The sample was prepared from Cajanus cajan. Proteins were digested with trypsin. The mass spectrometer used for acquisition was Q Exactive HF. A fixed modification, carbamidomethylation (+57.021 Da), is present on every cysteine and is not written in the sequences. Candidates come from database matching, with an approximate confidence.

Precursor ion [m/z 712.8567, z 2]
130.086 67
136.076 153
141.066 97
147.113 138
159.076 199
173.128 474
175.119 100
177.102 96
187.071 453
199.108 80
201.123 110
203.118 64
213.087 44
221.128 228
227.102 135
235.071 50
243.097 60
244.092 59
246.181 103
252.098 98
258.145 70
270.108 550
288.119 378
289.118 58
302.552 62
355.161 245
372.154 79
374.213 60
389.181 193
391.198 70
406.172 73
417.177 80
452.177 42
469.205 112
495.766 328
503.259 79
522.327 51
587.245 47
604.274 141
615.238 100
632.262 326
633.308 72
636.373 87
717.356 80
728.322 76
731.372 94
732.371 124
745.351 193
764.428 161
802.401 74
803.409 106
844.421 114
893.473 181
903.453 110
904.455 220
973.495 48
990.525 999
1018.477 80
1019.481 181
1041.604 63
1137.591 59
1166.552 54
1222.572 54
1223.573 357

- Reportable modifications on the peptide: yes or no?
  Negative.

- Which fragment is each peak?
  y(1) (147.113), y(2) (246.181), y(4) (522.327), y(5) (636.373), y(6) (764.428), y(7) (893.473), y(8) (990.525), y(8)^2 (495.766), y(9) (1137.591), b(2) (187.071), b(3) (288.119), y(1)-17 (130.086), y(8)-17 (973.495), b(3)-18 (270.108), b(4)-18 (417.177), a(2) (159.076), int PE-28 (199.108), int PE (227.102), int PEQ (355.161), int EQN (372.154), int NYI (391.198), int QNY (406.172), int PEQN (469.205), int PEQNYI (745.351), imm Y (136.076)

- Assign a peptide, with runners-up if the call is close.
  GETFPEQNYIVK
Conf.: very high